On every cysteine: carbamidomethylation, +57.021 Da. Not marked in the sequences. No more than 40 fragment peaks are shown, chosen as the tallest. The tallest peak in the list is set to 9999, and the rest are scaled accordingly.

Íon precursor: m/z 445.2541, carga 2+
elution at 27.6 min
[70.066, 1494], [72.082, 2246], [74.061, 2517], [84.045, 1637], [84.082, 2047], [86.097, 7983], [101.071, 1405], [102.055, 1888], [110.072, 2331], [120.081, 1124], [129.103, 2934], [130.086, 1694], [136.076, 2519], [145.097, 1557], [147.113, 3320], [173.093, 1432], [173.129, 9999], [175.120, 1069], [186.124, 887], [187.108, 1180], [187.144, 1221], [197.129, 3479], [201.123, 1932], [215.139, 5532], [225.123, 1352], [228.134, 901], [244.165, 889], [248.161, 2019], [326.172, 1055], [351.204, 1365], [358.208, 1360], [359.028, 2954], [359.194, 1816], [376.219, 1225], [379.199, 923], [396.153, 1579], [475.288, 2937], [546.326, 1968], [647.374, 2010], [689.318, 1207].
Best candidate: ELTAVQTK
Estimated probability: 99%
Molecular formula: C38H68N10O14
Mass error: +2.2 ppm
Matched intensity: 59%
Bond coverage: 6 of 7
Precursor neutral mass: 888.494 Da
Order taken from the database: E1-L2
Ions assigned: immonium V at 72.08; immonium T at 74.06; immonium E-H2O at 84.05; immonium K-NH3 at 84.08; immonium L/I at 86.10; immonium Q at 101.07; a1 at 102.06; y1-H2O at 129.10; y1-NH3 at 130.09; int. TA-CO at 145.10; y1 at 147.11; int. TA at 173.09; a2 at 215.14; b2-H2O at 225.12; int. VQ at 228.13; y2 at 248.16; b3-H2O at 326.17; y3-H2O at 358.21; y3-NH3 at 359.19; y3 at 376.22; y4 at 475.29; y5 at 546.33; y6 at 647.37

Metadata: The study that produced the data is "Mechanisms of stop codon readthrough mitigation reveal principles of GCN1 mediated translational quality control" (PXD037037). The study's record names Caenorhabditis elegans and Homo sapiens. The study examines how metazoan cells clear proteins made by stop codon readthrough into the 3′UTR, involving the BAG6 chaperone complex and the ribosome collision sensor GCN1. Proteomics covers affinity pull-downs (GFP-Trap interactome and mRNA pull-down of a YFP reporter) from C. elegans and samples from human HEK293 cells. Protease for the digest: trypsin. The fragmentation method was HCD, and the measurements were made on Q Exactive HF.